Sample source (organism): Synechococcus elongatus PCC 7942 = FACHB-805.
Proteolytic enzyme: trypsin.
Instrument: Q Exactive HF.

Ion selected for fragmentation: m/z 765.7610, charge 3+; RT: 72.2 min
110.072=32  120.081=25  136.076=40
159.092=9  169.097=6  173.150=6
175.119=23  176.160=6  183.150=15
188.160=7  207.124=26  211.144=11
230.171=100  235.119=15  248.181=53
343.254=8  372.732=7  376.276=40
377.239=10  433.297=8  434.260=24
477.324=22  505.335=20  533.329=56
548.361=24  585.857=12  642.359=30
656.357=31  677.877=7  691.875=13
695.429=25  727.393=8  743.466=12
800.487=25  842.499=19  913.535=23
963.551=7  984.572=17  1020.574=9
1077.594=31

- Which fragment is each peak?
  y1 (376.276) | y2 (477.324) | y3 (548.361) | y4 (695.429) | y5 (842.499) | y6 (913.535) | y7 (984.572) | b1 (377.239) | b2 (434.260) | b3 (533.329) | b5 (743.466) | b6 (800.487) | b7 (963.551) | b8 (1020.574) | b9 (1077.594) | b11++ (656.357) | b12++ (691.875) | b13++ (727.393) | a3 (505.335) | internal-PL-CO (183.150) | internal-PH-CO (207.124) | internal-PL (211.144) | internal-PH (235.119) | imm. H (110.072) | imm. F (120.081) | imm. Y (136.076) | tag ion (230.171)

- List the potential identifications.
  (tmt)-FGVPLGYGGPHAAFFATK(tmt)
Reliability: 99%
Also possible: none in contention

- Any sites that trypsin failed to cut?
  The peptide contains none.